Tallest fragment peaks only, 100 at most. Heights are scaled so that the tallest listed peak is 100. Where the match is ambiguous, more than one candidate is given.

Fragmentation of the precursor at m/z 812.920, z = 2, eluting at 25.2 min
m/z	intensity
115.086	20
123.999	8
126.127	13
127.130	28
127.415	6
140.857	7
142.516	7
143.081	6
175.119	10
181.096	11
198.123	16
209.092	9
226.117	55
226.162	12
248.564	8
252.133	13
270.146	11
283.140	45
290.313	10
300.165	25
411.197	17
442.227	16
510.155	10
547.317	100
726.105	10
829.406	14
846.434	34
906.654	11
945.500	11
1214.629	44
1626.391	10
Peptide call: PQGQPTAVPSDGLTTR
P(correct): 90%
Elemental formula: C68H113N21O25
Calculated mass: 1623.8216 Da
Precursor neutral mass: 1623.825 Da
Fragment matches:
175.119  y1
547.317  y5
846.434  y8
945.500  y9
1214.629  y12
226.117  b2
283.140  b3
411.197  b4
829.406  y8-NH3
209.092  b2-NH3
198.123  a2
252.133  internal-PTA-H2O
270.146  internal-PTA

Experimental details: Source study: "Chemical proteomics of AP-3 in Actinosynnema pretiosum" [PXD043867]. Sample organism: Actinosynnema pretiosum. Conditions of this sample: strain: ATCC 31280; material: mycelium cell lysate; genotype: wild type; extract: photoaffinity probe pull-down, streptavidin enrichment; tmt mix: dead-YNE control probe (126) and QG-YNE AP-3 probe (127). The digest was prepared with trypsin. Fragment spectra were generated by HCD and measured on Orbitrap Fusion Lumos.